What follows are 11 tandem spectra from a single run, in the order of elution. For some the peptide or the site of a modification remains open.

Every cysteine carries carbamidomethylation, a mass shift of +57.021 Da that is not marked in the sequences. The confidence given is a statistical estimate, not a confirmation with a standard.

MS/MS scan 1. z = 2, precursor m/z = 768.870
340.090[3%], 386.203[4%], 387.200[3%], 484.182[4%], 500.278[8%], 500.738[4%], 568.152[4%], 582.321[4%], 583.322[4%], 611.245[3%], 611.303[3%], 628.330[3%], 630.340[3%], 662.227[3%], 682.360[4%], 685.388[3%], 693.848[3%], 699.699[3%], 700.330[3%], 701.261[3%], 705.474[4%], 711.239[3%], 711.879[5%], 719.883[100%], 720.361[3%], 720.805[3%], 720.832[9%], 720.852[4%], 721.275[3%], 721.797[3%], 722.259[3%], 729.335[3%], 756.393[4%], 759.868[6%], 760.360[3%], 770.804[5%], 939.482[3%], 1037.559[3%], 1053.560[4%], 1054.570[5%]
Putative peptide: SKTS[Phospho]PVTQQPQQK (65%) / S[Phospho]KTSPVTQQPQQK (15%) / SKT[Phospho]SPVTQQPQQK (5%)
The site of the modification is ambiguous.
From protein: Exonuclease 3'-5' domain-containing protein 2 (EXD2, Q9NVH0)
Organism: Homo sapiens
Matched peaks for the leading candidate: 386.203 (b4-H3PO4+), 500.278 (y4+), 582.321 (b6-H3PO4+), 611.303 (y5-NH3+), 628.330 (y5+), 719.883 (parent-H3PO4++), 756.393 (y6+), 759.868 (parent-H2O++), 760.360 (parent-NH3++), 939.482 (b9-H3PO4+), 1053.560 (y9+)

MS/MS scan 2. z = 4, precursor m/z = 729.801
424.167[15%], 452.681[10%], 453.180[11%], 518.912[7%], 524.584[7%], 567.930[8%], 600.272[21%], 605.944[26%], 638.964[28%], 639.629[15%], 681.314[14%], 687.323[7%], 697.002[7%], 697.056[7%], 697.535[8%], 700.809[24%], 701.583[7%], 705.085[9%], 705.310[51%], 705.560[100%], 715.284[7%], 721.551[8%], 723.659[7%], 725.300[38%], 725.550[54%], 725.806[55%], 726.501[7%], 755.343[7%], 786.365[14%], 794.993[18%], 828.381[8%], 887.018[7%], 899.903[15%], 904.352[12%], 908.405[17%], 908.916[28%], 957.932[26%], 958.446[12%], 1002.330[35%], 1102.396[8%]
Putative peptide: EKEEKESEDKPEIEDVGS[Phospho]DEEEEK (90%)
Monoisotopic mass: 2915.1969 Da
Explained intensity: 72%
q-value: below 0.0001
From protein: Heat shock protein HSP 90-alpha (HSP90AA1, P07900)
Organism: Homo sapiens
Order not fixed by the main ion series: E1-K2, E3-E6, S7-I13, E14-D15, G17-E20, E21-K24
Matched peaks: 424.167 (y7-H3PO4++), 452.681 (y8-H3PO4++), 453.180 (y8-H3PO4++ 13C), 524.584 (b13+++), 605.944 (b15+++), 638.964 (b16+++), 705.310 (parent-H3PO4++++), 705.560 (parent-H3PO4++++ 13C), 715.284 (y18+++), 725.300 (parent-H2O++++), 725.550 (parent-NH3++++), 725.806 (parent-NH3++++ 13C), 755.343 (b6-H2O+), 786.365 (b13++), 794.993 (b20+++), 887.018 (y22+++), 899.903 (b15-NH3++), 904.352 (y8-H3PO4+), 908.405 (b15++), 957.932 (b16++), 1002.330 (y8+)

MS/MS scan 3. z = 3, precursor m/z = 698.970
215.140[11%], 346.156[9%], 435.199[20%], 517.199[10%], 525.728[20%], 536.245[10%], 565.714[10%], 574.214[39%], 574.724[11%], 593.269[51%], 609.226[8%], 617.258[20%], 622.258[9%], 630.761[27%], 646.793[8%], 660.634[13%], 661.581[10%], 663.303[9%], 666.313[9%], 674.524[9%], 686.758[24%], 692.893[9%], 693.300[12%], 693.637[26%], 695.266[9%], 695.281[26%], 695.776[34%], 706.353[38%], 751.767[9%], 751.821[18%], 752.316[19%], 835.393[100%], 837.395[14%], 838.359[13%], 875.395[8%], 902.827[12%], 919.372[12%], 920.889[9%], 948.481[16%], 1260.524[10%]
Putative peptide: TGVHHY[Phospho]SGNNIELGTACGK (75%) / TGVHHYS[Phospho]GNNIELGTACGK (10%)
The site of the modification is ambiguous.
From protein: Large ribosomal subunit protein eL30 (RPL30, P62888)
Organism: Homo sapiens
Matched peaks for the leading candidate: 435.199 (y4+), 517.199 (b9++), 536.245 (y5+), 565.714 (b10-NH3++), 574.214 (b10++), 593.269 (y6+), 622.258 (b11-NH3++), 630.761 (b11++), 666.313 (parent-H3PO4+++), 686.758 (b12-NH3++), 693.300 (parent-NH3+++), 693.637 (parent-NH3+++ 13C), 695.281 (b12++), 695.776 (b12++ 13C), 706.353 (y7+), 751.821 (b13++), 752.316 (b13++ 13C), 835.393 (y8+), 919.372 (y16++), 948.481 (y9+), 1260.524 (b11+)

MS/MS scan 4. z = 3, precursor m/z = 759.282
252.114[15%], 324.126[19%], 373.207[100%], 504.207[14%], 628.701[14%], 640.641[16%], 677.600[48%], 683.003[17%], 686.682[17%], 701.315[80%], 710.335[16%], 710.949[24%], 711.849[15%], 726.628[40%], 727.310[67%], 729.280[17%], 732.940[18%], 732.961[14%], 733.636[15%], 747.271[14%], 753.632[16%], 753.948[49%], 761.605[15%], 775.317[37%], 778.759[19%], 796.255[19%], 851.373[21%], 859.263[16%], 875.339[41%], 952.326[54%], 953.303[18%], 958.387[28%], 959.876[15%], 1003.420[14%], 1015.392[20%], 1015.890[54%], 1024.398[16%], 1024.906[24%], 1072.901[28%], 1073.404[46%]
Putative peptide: MDDDSYSHHS[Phospho]GLEYADPEK (55%) / MDDDSYSHHSGLEY[Phospho]ADPEK (10%) / MDDDSYS[Phospho]HHSGLEYADPEK (10%) / MDDDSY[Phospho]SHHSGLEYADPEK (5%)
The site of the modification is ambiguous.
From protein: Caveolin-2 (CAV2, P51636)
Organism: Homo sapiens
Matched peaks for the leading candidate: 373.207 (y3+), 726.628 (parent-H3PO4+++), 775.317 (y13++), 851.373 (y7+), 952.326 (b16++), 1015.392 (y17++), 1072.901 (y18++), 1073.404 (y18++ 13C)

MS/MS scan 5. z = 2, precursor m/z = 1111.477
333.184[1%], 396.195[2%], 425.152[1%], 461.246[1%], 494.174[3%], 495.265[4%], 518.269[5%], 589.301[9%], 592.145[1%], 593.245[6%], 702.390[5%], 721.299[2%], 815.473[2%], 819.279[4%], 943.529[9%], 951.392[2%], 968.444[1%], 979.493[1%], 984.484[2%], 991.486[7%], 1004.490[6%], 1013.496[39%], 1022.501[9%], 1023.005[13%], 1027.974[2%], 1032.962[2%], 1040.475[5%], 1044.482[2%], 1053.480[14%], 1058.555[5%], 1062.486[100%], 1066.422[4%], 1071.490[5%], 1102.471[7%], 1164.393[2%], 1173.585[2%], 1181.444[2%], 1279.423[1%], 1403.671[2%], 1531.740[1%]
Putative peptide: S[Phospho]RTS[Phospho]VQTEDDQLIAGQSAR (85%) / SRT[Phospho]S[Phospho]VQTEDDQLIAGQSAR (10%) / S[Phospho]RT[Phospho]SVQTEDDQLIAGQSAR (5%)
The site of the modification is ambiguous.
Monoisotopic mass: 2220.9413 Da
Explained intensity: 61%
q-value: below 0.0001
Order not fixed by the main ion series: R2-T3, T7-E8, S17-R19
Matched peaks for the leading candidate: 333.184 (y3+), 425.152 (b3+), 461.246 (y4+), 494.174 (b4-H3PO4+), 518.269 (y5+), 589.301 (y6+), 592.145 (b4+), 593.245 (b5-H3PO4+), 702.390 (y7+), 721.299 (b6-H3PO4+), 815.473 (y8+), 819.279 (b6+), 943.529 (y9+), 951.392 (b8-H3PO4+), 1027.974 (y18++), 1058.555 (y10+), 1062.486 (parent-H3PO4++), 1066.422 (b9-H3PO4+), 1102.471 (parent-H2O++), 1164.393 (b9+), 1173.585 (y11+), 1181.444 (b10-H3PO4+), 1279.423 (b10+), 1403.671 (y13+), 1531.740 (y14+)

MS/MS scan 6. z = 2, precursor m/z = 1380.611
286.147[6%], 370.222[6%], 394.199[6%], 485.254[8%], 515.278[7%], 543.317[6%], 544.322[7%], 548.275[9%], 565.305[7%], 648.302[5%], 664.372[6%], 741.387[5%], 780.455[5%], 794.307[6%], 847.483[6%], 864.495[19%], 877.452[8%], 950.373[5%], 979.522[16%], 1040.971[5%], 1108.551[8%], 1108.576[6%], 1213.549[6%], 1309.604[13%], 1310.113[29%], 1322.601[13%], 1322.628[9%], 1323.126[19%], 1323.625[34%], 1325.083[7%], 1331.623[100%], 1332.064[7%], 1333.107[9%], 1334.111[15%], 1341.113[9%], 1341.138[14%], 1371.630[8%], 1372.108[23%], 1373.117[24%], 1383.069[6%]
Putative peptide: ERPT[Phospho]PSLNNNCTTSEDSLVLYNR (35%) / ERPTPS[Phospho]LNNNCTTSEDSLVLYNR (25%) / ERPTPSLNNNCTTS[Phospho]EDSLVLYNR (15%) / ERPTPSLNNNCT[Phospho]TSEDSLVLYNR (5%)
The site of the modification is ambiguous.
From protein: Bifunctional glutamate/proline--tRNA ligase (EPRS1, P07814)
Organism: Homo sapiens
Matched peaks for the leading candidate: 286.147 (b2+), 548.275 (y4-NH3+), 565.305 (y4+), 664.372 (y5+), 847.483 (y7-NH3+), 864.495 (y7+), 877.452 (b8-H3PO4+), 979.522 (y8+), 1108.576 (y9+), 1331.623 (parent-H3PO4++), 1371.630 (parent-H2O++), 1372.108 (parent-NH3++)

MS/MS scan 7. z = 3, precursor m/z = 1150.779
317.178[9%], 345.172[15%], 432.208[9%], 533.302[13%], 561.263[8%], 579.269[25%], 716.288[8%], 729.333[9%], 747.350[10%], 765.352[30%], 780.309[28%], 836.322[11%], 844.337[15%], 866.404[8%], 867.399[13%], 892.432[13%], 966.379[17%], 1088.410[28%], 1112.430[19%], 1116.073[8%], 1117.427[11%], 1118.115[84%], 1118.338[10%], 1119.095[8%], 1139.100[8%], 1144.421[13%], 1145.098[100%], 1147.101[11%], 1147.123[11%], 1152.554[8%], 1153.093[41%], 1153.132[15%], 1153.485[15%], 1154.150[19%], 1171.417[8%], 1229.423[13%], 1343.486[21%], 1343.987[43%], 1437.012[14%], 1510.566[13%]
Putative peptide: STGVSFWTQDS[Phospho]DENEQEQQS[Phospho]DTEEGSNKK (85%)
Monoisotopic mass: 3449.3094 Da
Explained intensity: 58%
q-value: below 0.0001
From protein: Protein phosphatase 1 regulatory subunit 12A (PPP1R12A, O14974)
Organism: Homo sapiens
Order not fixed by the main ion series: S1-V4, Q9-D10, S11-E15, E17-D21, T22-E24, G25-K29
Matched peaks: 317.178 (a4+), 345.172 (b4+), 432.208 (b5+), 533.302 (y5+), 561.263 (b6-H2O+), 579.269 (b6+), 747.350 (b7-H2O+), 765.352 (b7+), 780.309 (y13++), 844.337 (y14++), 866.404 (b8+), 892.432 (y8+), 1118.115 (parent-H3PO4+++), 1145.098 (parent-NH3+++), 1171.417 (y19++), 1343.486 (y22++), 1343.987 (y22++ 13C)

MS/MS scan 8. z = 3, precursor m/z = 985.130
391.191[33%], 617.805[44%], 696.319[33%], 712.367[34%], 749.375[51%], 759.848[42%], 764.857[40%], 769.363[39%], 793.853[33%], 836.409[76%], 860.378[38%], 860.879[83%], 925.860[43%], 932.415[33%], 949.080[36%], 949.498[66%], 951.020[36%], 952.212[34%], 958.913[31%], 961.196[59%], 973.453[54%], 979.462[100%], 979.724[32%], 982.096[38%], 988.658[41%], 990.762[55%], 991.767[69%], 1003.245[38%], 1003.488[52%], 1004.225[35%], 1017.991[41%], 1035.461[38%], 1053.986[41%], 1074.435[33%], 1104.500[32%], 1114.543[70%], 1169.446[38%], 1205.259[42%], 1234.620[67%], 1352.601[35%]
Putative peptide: S[Phospho]QSLPHSATVTLGGTSDPSTLSSSALSER (25%) / SQS[Phospho]LPHSATVTLGGTSDPSTLSSSALSER (15%) / SQSLPHS[Phospho]ATVTLGGTSDPSTLSSSALSER (15%) / SQSLPHSAT[Phospho]VTLGGTSDPSTLSSSALSER (5%)
The site of the modification is ambiguous.
Matched peaks for the leading candidate: 391.191 (y3+), 617.805 (y12++), 749.375 (y7+), 769.363 (y15++), 793.853 (b16-H2O++), 836.409 (y8+), 860.378 (b17++), 949.498 (y9+), 979.462 (parent-NH3+++), 1234.620 (y12+)

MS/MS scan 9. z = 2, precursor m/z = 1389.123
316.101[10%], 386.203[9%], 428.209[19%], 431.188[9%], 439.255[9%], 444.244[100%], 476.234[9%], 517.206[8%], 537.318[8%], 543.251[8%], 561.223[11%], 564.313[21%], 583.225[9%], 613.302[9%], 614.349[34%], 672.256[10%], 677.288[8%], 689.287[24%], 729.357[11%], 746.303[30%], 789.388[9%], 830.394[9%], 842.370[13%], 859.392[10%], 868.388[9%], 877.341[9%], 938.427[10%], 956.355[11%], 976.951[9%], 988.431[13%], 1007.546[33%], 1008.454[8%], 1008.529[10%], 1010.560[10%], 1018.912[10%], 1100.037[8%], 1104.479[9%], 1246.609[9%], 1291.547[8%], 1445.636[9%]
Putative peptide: MDSNIQGIENPGFEAS[Phospho]PPAQGIPEAK (90%)
Monoisotopic mass: 2776.2415 Da
Explained intensity: 61%
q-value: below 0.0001
From protein: V-type immunoglobulin domain-containing suppressor of T-cell activation (VSIR, Q9H7M9)
Organism: Homo sapiens
Order not fixed by the main ion series: M1-I5, N10-S16, P17-Q20, G21-I22, P23-K26
Matched peaks: 316.101 (b3-H2O+), 428.209 (internal-QGIE), 431.188 (internal-PGFE), 444.244 (y4+), 561.223 (b5+), 564.313 (internal-PPAQGI), 614.349 (y6+), 672.256 (b6-NH3+), 689.287 (b6+), 746.303 (b7+), 789.388 (y16-H3PO4++), 842.370 (b8-NH3+), 859.392 (b8+), 988.431 (b9+), 1007.546 (y10+)

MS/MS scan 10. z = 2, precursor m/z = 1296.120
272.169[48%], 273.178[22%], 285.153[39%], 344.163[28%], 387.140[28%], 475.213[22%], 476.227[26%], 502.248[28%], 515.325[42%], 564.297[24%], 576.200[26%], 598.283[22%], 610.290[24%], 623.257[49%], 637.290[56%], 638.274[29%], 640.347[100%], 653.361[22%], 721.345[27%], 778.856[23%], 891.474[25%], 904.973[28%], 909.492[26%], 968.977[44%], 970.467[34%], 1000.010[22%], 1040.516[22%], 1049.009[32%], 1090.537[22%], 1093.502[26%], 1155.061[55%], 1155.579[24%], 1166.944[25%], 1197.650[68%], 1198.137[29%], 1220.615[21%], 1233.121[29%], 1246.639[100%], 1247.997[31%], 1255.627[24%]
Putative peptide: GLNPDGTPALSTLGGFSPASKPSS[Phospho]PR (60%)
Matched peaks: 272.169 (y2+), 285.153 (b3+), 623.257 (y5+), 637.290 (b7-H2O+), 638.274 (b7-NH3+), 653.361 (y6-H3PO4+), 968.977 (y19++), 1093.502 (y10+), 1220.615 (b13-NH3+)

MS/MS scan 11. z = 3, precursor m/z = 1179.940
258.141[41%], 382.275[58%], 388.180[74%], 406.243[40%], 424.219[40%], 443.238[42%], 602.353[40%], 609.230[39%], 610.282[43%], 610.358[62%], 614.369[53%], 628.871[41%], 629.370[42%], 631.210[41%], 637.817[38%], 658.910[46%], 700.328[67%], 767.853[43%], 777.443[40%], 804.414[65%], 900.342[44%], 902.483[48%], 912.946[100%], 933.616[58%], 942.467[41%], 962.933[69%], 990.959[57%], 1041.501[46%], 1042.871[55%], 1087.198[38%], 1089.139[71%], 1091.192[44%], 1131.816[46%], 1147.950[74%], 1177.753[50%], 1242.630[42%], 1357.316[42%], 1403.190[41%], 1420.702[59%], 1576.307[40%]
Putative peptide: KPVLPALTINPTIAEGPSPTSEGAS[Phospho]EANLVDLQK (35%) / KPVLPALTINPTIAEGPS[Phospho]PTSEGASEANLVDLQK (15%) / KPVLPALTINPTIAEGPSPTS[Phospho]EGASEANLVDLQK (5%)
The site of the modification is ambiguous.
Matched peaks for the leading candidate: 258.141 (y2-NH3+), 406.243 (y7-H2O++), 602.353 (y5+), 610.358 (internal-PALTIN), 614.369 (b12-H2O++), 912.946 (y18-H3PO4++), 933.616 (b9+), 1041.501 (y21-H3PO4++), 1403.190 (b28-H2O++)

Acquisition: The biological source of the sample is Homo sapiens. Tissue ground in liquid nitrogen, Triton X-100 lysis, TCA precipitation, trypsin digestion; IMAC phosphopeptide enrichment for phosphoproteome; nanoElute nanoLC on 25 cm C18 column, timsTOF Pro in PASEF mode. The sample was digested using trypsin.